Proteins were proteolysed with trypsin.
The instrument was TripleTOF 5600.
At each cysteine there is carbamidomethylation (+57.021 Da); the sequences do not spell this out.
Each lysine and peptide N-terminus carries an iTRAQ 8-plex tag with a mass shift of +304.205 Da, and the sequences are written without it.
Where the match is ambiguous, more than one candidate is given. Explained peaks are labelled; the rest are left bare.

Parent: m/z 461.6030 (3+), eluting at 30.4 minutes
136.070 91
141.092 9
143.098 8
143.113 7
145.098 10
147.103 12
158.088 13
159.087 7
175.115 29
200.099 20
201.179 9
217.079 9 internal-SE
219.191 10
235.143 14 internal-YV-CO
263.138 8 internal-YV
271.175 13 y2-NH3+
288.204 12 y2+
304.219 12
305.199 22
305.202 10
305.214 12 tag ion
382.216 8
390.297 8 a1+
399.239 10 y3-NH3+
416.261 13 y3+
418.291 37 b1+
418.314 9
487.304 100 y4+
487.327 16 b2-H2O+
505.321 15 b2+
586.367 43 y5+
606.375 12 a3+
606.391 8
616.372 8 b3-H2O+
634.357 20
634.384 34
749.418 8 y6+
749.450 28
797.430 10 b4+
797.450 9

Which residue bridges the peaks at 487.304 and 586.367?
The gap equals 99.063 and corresponds to valine (V), which has a residue mass of 99.068.

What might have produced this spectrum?
ISEYVAQLR [confident]

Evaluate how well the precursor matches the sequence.
The m/z calculates to 461.6030, so the error is 0.0 ppm.